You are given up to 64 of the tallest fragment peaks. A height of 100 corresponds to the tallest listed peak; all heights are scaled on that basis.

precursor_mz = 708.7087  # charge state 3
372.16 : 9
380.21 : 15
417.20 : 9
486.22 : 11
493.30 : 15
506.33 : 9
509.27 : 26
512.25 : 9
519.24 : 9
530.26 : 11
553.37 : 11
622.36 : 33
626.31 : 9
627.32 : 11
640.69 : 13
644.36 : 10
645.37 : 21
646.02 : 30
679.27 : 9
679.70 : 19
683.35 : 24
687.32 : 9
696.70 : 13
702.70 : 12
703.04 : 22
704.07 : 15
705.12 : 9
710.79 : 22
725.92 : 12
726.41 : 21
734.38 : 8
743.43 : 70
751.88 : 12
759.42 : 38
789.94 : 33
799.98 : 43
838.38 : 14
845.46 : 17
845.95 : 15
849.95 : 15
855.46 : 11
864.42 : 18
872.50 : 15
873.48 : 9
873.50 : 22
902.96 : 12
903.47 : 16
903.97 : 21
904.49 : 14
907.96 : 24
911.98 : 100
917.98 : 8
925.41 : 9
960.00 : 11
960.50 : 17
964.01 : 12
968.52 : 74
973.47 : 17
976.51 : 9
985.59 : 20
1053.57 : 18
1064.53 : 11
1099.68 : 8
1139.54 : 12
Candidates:
- STIDEQNHTILIHLTNFK	99%
Mass error: +1.5 ppm | Matched intensity: 56% | Backbone bonds with an ion: 12 of 17 | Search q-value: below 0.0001
Matched peaks:
y6(2+) 380.21
b4 417.20
IDEQ internal 486.22
y8(2+) 493.30
y4 509.27
y5 622.36
y16(3+) 646.02
y17(3+) 679.70
b12(2+) 683.35
precursor-18(3+) 702.70
precursor-17(3+) 703.04
y12(2+) 725.92
b13(2+) 751.88
y6 759.42
y13(2+) 789.94
y14-18(2+) 845.46
y14-17(2+) 845.95
b15-18(2+) 849.95
y7-17 855.46
y7 872.50
y15-18(2+) 902.96
y15-17(2+) 903.47
y15-17(2+) isotope 903.97
y15(2+) 911.98
b8 925.41
y16-17(2+) 960.00
y16-17(2+) isotope 960.50
y16(2+) 968.52
y8 985.59
b10 1139.54

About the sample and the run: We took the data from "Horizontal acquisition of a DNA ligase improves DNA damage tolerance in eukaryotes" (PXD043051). The sample analysed here came from Adineta vaga. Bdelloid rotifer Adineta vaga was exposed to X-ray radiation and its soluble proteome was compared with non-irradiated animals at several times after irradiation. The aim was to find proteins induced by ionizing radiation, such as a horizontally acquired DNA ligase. Sample details: material: whole animal soluble protein extract. Protease used: trypsin. For these measurements the instrument was timsTOF Pro.